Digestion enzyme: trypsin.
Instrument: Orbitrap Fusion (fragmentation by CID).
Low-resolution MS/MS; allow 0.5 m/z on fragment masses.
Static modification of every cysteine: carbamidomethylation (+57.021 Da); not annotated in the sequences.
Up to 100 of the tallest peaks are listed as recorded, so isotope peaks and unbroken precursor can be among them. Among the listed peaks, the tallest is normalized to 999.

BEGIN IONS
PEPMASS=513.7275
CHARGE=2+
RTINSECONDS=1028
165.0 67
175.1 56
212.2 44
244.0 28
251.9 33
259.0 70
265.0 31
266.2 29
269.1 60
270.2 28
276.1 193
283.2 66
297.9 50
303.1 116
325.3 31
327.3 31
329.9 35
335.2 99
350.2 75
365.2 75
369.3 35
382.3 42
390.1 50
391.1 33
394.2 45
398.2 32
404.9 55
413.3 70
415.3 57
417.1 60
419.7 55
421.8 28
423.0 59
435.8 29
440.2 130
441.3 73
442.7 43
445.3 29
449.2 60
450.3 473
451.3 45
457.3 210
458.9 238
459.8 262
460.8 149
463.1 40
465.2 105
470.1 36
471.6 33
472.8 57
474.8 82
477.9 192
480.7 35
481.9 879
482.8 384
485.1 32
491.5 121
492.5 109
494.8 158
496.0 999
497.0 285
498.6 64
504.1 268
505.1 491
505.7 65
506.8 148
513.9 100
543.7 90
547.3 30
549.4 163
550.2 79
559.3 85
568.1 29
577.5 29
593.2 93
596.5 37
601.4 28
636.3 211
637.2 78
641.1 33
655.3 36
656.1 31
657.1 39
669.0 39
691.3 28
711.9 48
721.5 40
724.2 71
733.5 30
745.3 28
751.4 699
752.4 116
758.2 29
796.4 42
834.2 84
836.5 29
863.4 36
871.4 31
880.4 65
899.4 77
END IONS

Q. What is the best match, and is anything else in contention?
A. {"M(+15.99)QDSVM(+15.99)QR": "confident, 99%"}

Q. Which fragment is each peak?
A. 751.4 y(6)+, 505.1 precursor-H2O++, 450.3 y(3)+, 636.3 y(5)+, 276.1 b(2)+, 549.4 y(4)+, 440.2 y(7)++, 303.1 y(2)+, 752.4 y(6)+ iso1, 559.3 b(5)-H2O+, 834.2 b(7)-H2O+, 550.2 y(4)+ iso1, 637.2 y(5)+ iso1, 724.2 b(6)+, 259.0 b(2)-NH3+, 175.1 y(1)+, 451.3 y(3)+ iso1